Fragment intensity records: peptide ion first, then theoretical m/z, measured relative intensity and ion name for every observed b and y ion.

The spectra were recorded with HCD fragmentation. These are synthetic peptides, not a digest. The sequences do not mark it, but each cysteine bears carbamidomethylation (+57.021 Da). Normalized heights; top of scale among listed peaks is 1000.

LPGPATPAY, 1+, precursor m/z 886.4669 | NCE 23
  537.303		1000 b(6)
  676.330		370 y(7)
  350.171		292 y(3)
  773.383		288 y(8)
  705.393		202 b(8)
  619.309		163 y(6)
  436.255		119 b(5)
  451.219		98 y(4)
  211.144		29 b(2)
  634.356		23 b(7)
  365.218		19 b(4)
  268.166		5 b(3)
  253.118		4 y(2)

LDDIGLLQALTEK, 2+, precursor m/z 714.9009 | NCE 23
  972.572		1000 y(9)
  344.145		856 b(3)
  802.467		630 y(7)
  689.383		559 y(6)
  658.359		427 y(12)++
  627.335		424 b(6)
  377.203		373 y(3)
  457.229		343 b(4)
  229.118		323 b(2)
  561.324		296 y(5)
  740.419		235 b(7)
  147.113		215 y(1)
  915.551		212 y(8)
  514.251		211 b(5)
  490.287		182 y(4)
  868.477		143 b(8)
  1052.599		136 b(10)
  1085.656		135 y(10)
  939.515		128 b(9)
  1200.683		126 y(11)
  600.845		76 y(11)++
  276.155		71 y(2)

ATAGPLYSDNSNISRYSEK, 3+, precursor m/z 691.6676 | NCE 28
  950.955		1000 y(17)++
  886.926		886 y(15)++
  781.858		856 y(13)++
  915.437		843 y(16)++
  700.326		523 y(12)++
  173.092		247 b(2)
  838.400		212 y(14)++
  301.151		115 b(4)
  599.297		80 y(10)++
  656.810		78 y(11)++
  1197.586		59 y(10)
  147.113		49 y(1)
  1399.645		45 y(12)
  1001.479		44 y(18)++
  769.384		39 y(6)
  244.129		21 b(3)

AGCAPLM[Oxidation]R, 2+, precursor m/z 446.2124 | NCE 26
  532.291		1000 y(4)
  603.328		439 y(5)
  289.096		363 b(3)
  382.183		242 y(6)++
  175.119		100 y(1)
  763.359		86 y(6)
  360.134		81 b(4)
  410.694		75 y(7)++
  266.649		74 y(4)++
  129.066		62 b(2)
  820.380		17 y(7)
  435.238		15 y(3)

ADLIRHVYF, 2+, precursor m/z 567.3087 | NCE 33
  706.399		1000 b(6)
  805.468		500 b(7)
  329.150		346 y(2)
  353.703		346 b(6)++
  403.238		299 b(7)++
  569.341		293 b(5)
  166.086		223 y(1)
  834.462		176 y(6)
  721.378		149 y(5)
  484.769		111 b(8)++
  947.546		104 y(7)
  300.155		79 b(3)
  187.071		77 b(2)
  968.531		54 b(8)
  474.277		46 y(7)++
  1062.573		43 y(8)
  531.790		36 y(8)++
  565.277		34 y(4)
  283.142		26 y(4)++
  417.735		17 y(6)++

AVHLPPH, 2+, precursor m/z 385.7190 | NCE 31
  156.077		1000 y(1)
  350.182		874 y(3)
  300.666		499 y(5)++
  308.172		351 b(3)
  253.130		342 y(2)
  463.266		116 y(4)
  421.256		86 b(4)
  518.309		43 b(5)
  171.113		29 b(2)
  259.658		28 b(5)++
  615.361		15 b(6)

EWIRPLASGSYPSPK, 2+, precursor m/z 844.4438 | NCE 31
  244.166		1000 y(2)
  1260.637		761 b(11)
  1444.722		545 b(13)
  428.250		393 y(4)
  1097.574		231 b(10)
  1103.573		194 y(11)
  779.922		180 y(14)++
  585.314		151 b(4)
  147.113		104 y(1)
  331.198		86 y(3)
  591.314		69 y(5)
  316.129		68 b(2)
  866.488		59 b(7)
  1010.542		58 b(9)
  549.291		39 b(10)++
  822.399		38 y(8)
  893.436		33 y(9)
  953.520		32 b(8)
  795.451		31 b(6)
  735.367		30 y(7)
  1259.674		29 y(12)
  686.883		28 y(13)++
  630.341		16 y(12)++
  1541.775		14 b(14)

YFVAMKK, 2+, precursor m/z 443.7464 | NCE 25
  576.354		1000 y(5)
  311.139		385 b(2)
  723.422		346 y(6)
  477.285		317 y(4)
  406.248		72 y(3)
  275.208		67 y(2)
  362.215		65 y(6)++
  147.113		48 y(1)
  410.207		48 b(3)
  481.245		22 b(4)
  288.681		21 y(5)++
  612.285		7 b(5)